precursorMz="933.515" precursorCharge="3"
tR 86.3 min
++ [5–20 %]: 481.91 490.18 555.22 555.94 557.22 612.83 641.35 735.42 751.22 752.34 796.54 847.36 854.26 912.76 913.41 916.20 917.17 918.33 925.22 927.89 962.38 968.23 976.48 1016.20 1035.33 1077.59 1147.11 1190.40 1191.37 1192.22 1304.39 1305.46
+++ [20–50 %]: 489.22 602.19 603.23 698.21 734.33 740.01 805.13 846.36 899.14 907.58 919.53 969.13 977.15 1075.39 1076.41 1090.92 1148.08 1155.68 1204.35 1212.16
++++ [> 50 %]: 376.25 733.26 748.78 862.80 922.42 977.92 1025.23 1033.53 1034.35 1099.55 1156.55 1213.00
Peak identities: 489.22 [y2 +IK(tmt)], 602.19 [y3 +L], 733.26 [y4 +M], 846.36 [y5 +I], 1075.39 [y7 +ND], 1190.40 [y8 +D], 557.22 [b3 +(tmt)-IIT], 751.22 [b4 +H(cam)], 962.38 [b6 +PN], 555.22 [b7++ +F], 698.21 [b10++ +NGN], 748.78 [b11++ +T], 805.13 [b12++ +L], 862.80 [b13++ +D], 919.53 [b14++ +N], 977.15 [b15++ +D], 1033.53 [b16++ +I], 1099.55 [b17++ +M], 1155.68 [b18++ +L], 1212.16 [b19++ +I], 376.25 [y1 or b4++], 490.18 [y2 isotope], 847.36 [y5 isotope], 1076.41 [y7 isotope], 1191.37 [y8 isotope]
Shortlist: {"(tmt)-IITH(cam)PNFNGNTLDNDIMLIK(tmt)": "likely, 70%", "anything else": "unlikely, 30%"}
Observed mass: 2797.523 Da

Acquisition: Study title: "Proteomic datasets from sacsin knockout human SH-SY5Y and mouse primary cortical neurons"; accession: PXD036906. The sample is from Mus musculus. The digesting enzyme was trypsin. Fragmentation mode: CID. The fragment scans are low resolution (about ±0.5 m/z).